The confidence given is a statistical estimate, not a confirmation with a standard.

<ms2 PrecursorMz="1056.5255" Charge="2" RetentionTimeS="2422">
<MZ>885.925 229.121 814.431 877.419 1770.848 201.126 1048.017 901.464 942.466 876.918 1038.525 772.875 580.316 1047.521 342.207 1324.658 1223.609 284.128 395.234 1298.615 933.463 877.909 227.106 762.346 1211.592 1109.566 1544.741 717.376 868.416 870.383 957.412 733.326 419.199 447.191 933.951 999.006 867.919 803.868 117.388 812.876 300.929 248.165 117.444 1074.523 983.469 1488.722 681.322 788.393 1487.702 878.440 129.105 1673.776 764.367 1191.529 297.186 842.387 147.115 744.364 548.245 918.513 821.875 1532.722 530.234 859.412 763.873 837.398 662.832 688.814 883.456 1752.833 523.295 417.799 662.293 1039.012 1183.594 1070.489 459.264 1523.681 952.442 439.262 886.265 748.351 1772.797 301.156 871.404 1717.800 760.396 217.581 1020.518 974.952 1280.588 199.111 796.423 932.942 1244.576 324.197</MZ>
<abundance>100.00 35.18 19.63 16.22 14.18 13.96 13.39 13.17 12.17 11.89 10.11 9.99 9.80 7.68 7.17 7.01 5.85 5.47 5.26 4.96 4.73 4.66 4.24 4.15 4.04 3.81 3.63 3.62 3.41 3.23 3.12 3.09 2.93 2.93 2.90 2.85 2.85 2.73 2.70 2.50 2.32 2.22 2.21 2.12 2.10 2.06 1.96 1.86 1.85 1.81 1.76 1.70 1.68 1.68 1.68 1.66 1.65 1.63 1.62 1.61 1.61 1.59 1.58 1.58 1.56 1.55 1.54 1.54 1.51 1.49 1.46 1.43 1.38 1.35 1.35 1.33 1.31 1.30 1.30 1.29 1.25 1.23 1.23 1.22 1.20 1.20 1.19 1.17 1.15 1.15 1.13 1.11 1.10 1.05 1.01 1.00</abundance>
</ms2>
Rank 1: DLLPEGYTNAHSPHGQFTK
Probability: 99%
PTMs: none
Theoretical neutral mass: 2111.0072 Da
Measured neutral mass: 2111.036 Da
Residues the ladder does not order: none
Fragment matches: 129.11 -> y_1-H2O; 147.12 -> y_1; 199.11 -> int PE-CO; 201.13 -> a_2; 227.11 -> int PE; 229.12 -> b_2; 248.17 -> y_2; 284.13 -> int PEG; 324.20 -> b_3-H2O; 342.21 -> b_3; 395.23 -> y_3; 439.26 -> b_4; 447.19 -> int PEGY; 523.30 -> y_4; 548.25 -> int PEGYT; 580.32 -> y_5; 662.83 -> y_12(2+); 717.38 -> y_6; 744.36 -> y_13(2+); 760.40 -> a_7; 763.87 -> y_14-H2O(2+); 764.37 -> y_14-NH3(2+); 772.88 -> y_14(2+); 788.39 -> b_7; 796.42 -> y_7-H2O; 814.43 -> y_7; 837.40 -> y_15(2+); 859.41 -> b_16(2+); 876.92 -> y_16-H2O(2+); 877.42 -> y_16-NH3(2+); 883.46 -> y_8-H2O; 885.93 -> y_16(2+); 901.46 -> y_8; 932.94 -> b_17(2+); 933.46 -> y_17-H2O(2+); 933.95 -> y_17-NH3(2+); 942.47 -> y_17(2+); 974.95 -> b_18-NH3(2+); 983.47 -> b_18(2+); 999.01 -> y_18(2+); 1020.52 -> y_9-H2O; 1038.53 -> y_9; 1047.52 -> parent-H2O(2+); 1048.02 -> parent-NH3(2+); 1074.52 -> b_10; 1109.57 -> y_10; 1183.59 -> a_11; 1211.59 -> b_11; 1223.61 -> y_11; 1298.62 -> b_12; 1324.66 -> y_12; 1532.72 -> b_14; 1544.74 -> y_14; 1673.78 -> y_15; 1717.80 -> b_16; 1752.83 -> y_16-H2O; 1770.85 -> y_16

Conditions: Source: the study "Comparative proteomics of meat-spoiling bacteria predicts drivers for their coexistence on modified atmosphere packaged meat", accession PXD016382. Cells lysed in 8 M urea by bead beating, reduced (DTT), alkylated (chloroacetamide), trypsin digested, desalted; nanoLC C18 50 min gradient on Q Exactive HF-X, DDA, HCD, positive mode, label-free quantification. Recorded for this sample: material: bacterial cells; medium: meat simulation medium; time: exponential growth phase. Proteins were subjected to digestion with trypsin. Instrument: Q Exactive HF-X, HCD.